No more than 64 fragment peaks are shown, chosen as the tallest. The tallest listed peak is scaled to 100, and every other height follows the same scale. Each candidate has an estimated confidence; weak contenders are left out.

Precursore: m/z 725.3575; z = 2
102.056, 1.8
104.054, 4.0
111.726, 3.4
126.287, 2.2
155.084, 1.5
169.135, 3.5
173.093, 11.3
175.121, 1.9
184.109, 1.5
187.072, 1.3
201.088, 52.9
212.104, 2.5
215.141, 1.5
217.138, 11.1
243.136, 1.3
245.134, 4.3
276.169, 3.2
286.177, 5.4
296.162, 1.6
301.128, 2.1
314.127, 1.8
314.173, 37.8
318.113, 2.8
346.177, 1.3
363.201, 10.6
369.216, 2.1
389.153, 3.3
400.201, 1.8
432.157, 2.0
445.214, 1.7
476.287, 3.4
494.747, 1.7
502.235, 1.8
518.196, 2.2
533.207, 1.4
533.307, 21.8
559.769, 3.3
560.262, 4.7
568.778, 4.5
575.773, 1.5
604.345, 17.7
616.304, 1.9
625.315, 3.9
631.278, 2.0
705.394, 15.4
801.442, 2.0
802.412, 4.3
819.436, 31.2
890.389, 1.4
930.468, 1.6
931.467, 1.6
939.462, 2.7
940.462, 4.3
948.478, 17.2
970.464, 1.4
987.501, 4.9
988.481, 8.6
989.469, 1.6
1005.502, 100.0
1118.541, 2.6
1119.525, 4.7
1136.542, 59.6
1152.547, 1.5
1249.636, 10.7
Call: AEIMGENTAGLSTR [very strong]
Calculated monoisotopic mass: 1448.6929 Da
Mass error: +5.2 ppm
Intensity explained: 90%
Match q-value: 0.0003
From protein: L-threonine dehydrogenase (C3Y92_00550, A0A4P6HFU0)
Explained peaks: 102.056 [imm E], 104.054 [imm M], 173.093 [a2], 175.121 [y1], 187.072 [internal-GE], 201.088 [b2], 215.141 [internal-EI-CO], 217.138 [internal-IM-CO], 243.136 [internal-EI], 245.134 [internal-IM], 276.169 [y2], 286.177 [a3], 296.162 [b3-H2O], 314.173 [b3], 318.113 [internal-MGE], 346.177 [y3-NH3], 363.201 [y3], 432.157 [internal-MGEN], 445.214 [b4], 476.287 [y4], 494.747 [y10-NH3(2+)], 502.235 [b5], 533.307 [y5], 559.769 [y11-H2O(2+)], 560.262 [y11-NH3(2+)], 568.778 [y11(2+)], 604.345 [y6], 625.315 [y12(2+)], 631.278 [b6], 705.394 [y7], 802.412 [y8-NH3], 819.436 [y8], 930.468 [y9-H2O], 931.467 [y9-H2O isotope], 948.478 [y9], 988.481 [y10-NH3], 1005.502 [y10], 1118.541 [y11-H2O], 1119.525 [y11-NH3], 1136.542 [y11], 1249.636 [y12]

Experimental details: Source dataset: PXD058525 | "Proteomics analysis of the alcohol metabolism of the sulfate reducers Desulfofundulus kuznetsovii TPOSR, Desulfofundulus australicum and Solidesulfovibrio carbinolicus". Sample details: material: cells; genotype: wild type; treatment: electron donor: methanol; dose: 20 mM; medium: sulfate basal medium with cobalt and vitamin B12; time: mid-exponential phase. Protein cleavage by trypsin. Fragmentation by HCD; spectra measured on Orbitrap Exploris 480.